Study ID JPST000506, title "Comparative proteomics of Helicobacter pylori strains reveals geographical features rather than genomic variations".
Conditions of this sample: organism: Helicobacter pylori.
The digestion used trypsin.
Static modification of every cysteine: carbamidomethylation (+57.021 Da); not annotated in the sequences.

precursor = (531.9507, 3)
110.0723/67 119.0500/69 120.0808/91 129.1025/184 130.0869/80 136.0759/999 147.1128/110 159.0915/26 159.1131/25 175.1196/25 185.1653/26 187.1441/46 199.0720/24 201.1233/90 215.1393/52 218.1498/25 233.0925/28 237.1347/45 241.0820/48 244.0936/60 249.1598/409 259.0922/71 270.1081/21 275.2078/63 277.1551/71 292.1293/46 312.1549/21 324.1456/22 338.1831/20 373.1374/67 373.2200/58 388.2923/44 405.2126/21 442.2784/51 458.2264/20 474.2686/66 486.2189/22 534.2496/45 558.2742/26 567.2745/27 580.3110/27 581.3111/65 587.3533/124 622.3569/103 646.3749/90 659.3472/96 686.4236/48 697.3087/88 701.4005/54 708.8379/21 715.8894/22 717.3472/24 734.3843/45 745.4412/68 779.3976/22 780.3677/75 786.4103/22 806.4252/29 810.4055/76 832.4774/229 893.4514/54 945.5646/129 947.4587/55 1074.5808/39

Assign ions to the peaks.
imm. Y: 136.0759
a2: 249.1598
y7: 832.4774
y1-H2O: 129.1025
y8: 945.5646
y1: 147.1128
y12++: 659.3472
y5: 646.3749
int LS: 201.1233
y1-NH3: 130.0869
b2: 277.1551
int EE: 259.0922
y6: 745.4412
int GGEE: 373.1374
y2: 275.2078
int GGE: 244.0936
int EE-H2O: 241.0820
y3: 388.2923
y13++: 715.8894

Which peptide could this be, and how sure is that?
YLGGEELSVEEIKK
Confidence: 0.99
Looks chimeric with: VHTIEPGAYGAYLAK (3+), giving y2 218.1498, b2 237.1347, b3 338.1831, b5 580.3110, y6 622.3569, b7 734.3843